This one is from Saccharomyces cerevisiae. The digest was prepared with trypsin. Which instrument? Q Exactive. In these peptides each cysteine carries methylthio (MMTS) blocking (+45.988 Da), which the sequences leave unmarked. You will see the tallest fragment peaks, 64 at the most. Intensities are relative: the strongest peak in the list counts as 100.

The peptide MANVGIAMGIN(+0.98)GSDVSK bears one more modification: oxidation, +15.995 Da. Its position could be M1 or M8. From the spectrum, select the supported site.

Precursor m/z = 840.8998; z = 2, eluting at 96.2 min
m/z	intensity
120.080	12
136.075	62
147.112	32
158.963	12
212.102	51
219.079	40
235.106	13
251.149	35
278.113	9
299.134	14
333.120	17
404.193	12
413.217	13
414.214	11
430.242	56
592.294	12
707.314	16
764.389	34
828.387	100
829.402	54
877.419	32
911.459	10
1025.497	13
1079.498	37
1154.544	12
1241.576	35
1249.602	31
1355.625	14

The modification is located at M1, i.e. M(+15.99)ANVGIAMGIN(+0.98)GSDVSK. Agreement with b2 at 219.079, y11 at 1079.498 and y13 at 1249.602 is found for M1 but not for M8.

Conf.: near certain, 98%
Ions assigned: b2 (219.079), y11 (1079.498), y9 (877.419), y1 (147.112), y13 (1249.602), b3 (333.120), y7 (707.314), b11-CH4SO (1025.497), y6 (592.294)